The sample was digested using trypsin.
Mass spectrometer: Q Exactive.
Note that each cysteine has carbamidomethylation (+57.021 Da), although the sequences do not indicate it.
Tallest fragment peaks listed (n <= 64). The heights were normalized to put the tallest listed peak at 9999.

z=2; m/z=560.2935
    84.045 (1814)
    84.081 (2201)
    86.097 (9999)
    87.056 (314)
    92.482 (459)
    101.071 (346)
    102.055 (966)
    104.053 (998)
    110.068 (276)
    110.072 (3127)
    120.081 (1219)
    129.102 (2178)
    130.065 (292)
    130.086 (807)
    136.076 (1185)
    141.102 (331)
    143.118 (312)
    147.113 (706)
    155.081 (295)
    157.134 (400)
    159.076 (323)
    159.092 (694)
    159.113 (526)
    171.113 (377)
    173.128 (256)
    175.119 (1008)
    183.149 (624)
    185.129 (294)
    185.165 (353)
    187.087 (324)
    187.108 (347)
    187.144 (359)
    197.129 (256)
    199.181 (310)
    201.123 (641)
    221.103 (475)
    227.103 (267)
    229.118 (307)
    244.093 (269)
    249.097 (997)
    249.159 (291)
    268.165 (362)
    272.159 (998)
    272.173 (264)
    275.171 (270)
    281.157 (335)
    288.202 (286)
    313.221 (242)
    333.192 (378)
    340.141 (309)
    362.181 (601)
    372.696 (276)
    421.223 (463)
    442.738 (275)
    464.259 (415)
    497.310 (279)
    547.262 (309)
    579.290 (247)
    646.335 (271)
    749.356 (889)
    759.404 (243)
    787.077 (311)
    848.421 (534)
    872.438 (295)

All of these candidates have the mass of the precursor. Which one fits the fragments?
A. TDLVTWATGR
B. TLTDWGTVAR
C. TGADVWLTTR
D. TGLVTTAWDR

Selected: D, TGLVTTAWDR. b and y ions matched: 2 for A, 1 for B, 2 for C and 6 for D.

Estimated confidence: 0.98
Explained peaks: {"86.10": "immonium L/I", "175.12": "y1", "272.16": "b3", "749.36": "y6", "159.09": "immonium W", "848.42": "y7", "159.08": "b2", "547.26": "y4"}